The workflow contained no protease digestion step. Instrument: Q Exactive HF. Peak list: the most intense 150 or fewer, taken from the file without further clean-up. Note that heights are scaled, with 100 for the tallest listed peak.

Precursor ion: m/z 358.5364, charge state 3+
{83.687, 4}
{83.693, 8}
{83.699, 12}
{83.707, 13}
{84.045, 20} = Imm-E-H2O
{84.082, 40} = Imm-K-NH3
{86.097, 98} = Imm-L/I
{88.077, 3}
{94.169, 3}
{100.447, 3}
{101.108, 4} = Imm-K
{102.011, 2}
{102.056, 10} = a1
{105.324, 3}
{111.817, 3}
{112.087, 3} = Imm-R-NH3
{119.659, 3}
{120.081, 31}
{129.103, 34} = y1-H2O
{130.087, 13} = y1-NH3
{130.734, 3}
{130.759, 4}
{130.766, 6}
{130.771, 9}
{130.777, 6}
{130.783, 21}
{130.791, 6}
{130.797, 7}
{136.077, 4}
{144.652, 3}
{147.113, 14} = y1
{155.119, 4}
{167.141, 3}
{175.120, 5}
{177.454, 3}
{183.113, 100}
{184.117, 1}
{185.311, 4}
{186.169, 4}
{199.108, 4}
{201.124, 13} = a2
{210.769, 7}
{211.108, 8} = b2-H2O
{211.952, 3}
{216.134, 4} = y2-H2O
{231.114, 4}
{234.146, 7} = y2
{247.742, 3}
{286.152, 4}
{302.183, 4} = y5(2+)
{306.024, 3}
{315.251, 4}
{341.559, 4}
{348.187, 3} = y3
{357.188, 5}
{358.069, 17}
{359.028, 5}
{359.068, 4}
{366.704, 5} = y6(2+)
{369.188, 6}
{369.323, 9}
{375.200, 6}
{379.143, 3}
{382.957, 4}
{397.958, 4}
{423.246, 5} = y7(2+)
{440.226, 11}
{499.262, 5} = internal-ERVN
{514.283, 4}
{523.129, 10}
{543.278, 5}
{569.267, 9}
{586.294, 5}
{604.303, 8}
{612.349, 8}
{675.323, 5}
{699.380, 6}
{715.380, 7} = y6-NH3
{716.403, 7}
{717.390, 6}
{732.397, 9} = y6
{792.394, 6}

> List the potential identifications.
* EVLERVNSK	99%

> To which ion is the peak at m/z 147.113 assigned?
The ion at m/z 147.113 is y1, corresponding to the last residue (K), charge 1+.

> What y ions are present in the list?
y1, y2, y3, y5, y6 and y7.

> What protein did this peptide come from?
E3 ubiquitin-protein ligase BRE1A (RNF20, Q5VTR2), residues 294 to 302.

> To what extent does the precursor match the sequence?
Against the calculated m/z of 358.5365, the error is -0.3 ppm.